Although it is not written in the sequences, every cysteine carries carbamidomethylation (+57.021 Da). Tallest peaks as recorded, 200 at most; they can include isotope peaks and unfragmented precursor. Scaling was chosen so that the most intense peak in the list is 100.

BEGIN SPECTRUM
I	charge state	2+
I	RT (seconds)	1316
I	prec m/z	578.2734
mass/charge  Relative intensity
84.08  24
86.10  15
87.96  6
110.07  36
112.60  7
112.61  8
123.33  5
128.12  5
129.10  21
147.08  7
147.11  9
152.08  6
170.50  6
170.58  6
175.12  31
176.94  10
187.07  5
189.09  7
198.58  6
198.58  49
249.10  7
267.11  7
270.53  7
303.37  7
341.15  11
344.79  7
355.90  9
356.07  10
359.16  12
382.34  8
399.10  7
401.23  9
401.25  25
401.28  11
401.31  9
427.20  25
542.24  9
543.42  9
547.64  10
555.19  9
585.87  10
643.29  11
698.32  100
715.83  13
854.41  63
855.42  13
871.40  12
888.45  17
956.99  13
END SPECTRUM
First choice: SDVGVGVDHDR [near certain]
Modified residues: none; Formula: C46H74N16O19; Precursor mass error: +0.5 ppm; Explained intensity: 40%; Bonds covered: 6 of 10; Precursor neutral mass: 1154.532 Da
What each peak is: 110.07 imm H | 175.12 y1 | 341.15 b4-H2O | 359.16 b4 | 427.20 y3 | 542.24 y4 | 698.32 y6 | 854.41 y8

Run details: Sampled organism(s): Schistosoma mansoni. Recorded for this sample: material: esophageal fragment of adult worm; time: adult, 45 days after mouse infection. Protease: trypsin. Acquisition was done on Q Exactive HF.